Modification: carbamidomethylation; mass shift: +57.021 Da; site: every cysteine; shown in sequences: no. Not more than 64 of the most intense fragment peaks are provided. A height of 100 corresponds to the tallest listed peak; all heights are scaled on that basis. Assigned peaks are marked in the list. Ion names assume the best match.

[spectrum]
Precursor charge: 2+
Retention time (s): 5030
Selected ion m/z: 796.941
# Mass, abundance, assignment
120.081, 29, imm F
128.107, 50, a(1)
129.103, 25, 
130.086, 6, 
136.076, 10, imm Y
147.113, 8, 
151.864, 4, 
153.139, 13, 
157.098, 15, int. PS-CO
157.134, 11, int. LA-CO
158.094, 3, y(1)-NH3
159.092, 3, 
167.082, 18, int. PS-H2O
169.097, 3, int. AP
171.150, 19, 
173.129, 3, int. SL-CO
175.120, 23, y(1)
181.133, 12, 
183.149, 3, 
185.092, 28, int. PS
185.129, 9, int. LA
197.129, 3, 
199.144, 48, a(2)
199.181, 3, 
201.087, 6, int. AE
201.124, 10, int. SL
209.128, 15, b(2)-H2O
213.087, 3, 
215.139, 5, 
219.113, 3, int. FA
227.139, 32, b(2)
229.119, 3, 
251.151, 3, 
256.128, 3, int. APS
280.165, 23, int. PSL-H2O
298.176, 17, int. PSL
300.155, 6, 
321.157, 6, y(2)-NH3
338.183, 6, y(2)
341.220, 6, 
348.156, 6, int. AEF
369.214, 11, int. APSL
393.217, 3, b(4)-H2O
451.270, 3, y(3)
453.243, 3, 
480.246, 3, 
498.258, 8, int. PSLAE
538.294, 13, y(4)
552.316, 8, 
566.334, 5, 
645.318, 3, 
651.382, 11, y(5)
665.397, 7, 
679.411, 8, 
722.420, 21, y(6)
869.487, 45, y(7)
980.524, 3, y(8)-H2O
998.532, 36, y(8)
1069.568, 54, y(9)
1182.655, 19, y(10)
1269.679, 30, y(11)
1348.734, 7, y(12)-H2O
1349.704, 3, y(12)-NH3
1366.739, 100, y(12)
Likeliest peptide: [+42.0106]-IAPSLAEFALSLYR [likely]
Precursor neutral mass: 1591.867 Da

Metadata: The sample was digested using trypsin. Which instrument and fragmentation? Q Exactive and HCD.